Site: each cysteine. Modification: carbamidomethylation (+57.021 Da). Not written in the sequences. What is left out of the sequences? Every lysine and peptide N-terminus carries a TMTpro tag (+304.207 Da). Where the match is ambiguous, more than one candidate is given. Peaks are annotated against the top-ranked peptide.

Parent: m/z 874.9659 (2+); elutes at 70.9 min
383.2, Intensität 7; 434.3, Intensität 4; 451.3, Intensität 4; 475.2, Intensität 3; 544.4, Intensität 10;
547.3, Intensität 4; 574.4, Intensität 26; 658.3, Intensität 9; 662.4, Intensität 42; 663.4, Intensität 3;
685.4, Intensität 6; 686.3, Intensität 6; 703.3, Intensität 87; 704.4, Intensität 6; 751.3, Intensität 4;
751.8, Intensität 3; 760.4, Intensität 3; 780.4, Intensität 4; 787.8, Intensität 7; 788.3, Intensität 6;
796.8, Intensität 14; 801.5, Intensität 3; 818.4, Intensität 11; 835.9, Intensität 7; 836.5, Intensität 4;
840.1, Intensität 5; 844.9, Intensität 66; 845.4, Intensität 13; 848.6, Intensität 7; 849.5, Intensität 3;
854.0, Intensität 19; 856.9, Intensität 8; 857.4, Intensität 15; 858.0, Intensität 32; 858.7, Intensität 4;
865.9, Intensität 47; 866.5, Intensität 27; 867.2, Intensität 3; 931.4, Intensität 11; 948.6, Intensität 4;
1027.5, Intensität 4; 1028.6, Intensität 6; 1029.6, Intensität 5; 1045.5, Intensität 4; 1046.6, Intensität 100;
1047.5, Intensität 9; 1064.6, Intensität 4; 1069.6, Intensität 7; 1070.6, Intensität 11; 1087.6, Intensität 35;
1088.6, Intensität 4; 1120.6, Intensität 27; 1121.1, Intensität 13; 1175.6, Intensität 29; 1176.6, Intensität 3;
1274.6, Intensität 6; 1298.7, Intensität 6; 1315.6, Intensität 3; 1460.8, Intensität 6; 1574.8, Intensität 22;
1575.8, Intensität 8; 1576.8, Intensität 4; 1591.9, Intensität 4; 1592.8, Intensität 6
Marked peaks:
b1+	434.3
y3+	475.2
y8++	544.4
b2+	547.3
y4+	574.4
y10++	658.3
b3+	662.4
b3+ isotope	663.4
y5-H2O+	685.4
y5-NH3+	686.3
y5+	703.3
y5+ isotope	704.4
b4-NH3+	801.5
y6+ or b4+	818.4
precursor-H2O++	865.9
y7+	931.4
b6-H2O+	1028.6
b6+	1046.6
b6+ isotope	1047.5
y8-H2O+	1069.6
y8-NH3+	1070.6
y8+	1087.6
y8+ isotope	1088.6
b7+	1175.6
b7+ isotope	1176.6
b8+	1274.6
y10-NH3+	1298.7
y10+	1315.6
b9+	1460.8
b10+	1574.8
b10+ isotope	1575.8
Ranked matches:
* EIDRLDEVWNR	confident, 99%
Mods: only the fixed ones
Calculated monoisotopic mass: 1747.9178 Da
Error: -0.3 ppm
Explained intensity: 61%
Bond coverage: 9 of 10
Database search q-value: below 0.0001
Taxon: Streptomyces formicae
Neutral mass: 1747.917 Da

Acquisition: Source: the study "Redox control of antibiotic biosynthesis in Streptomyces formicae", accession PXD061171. Species sampled: Streptomyces formicae. Conditions of this sample: material: whole-cell biomass; medium: SFM agar; time: 5 days growth. Cleaved with trypsin. Spectra from Orbitrap Eclipse, fragmentation method CID. Fragment masses are of low resolution, good to about 0.5 m/z.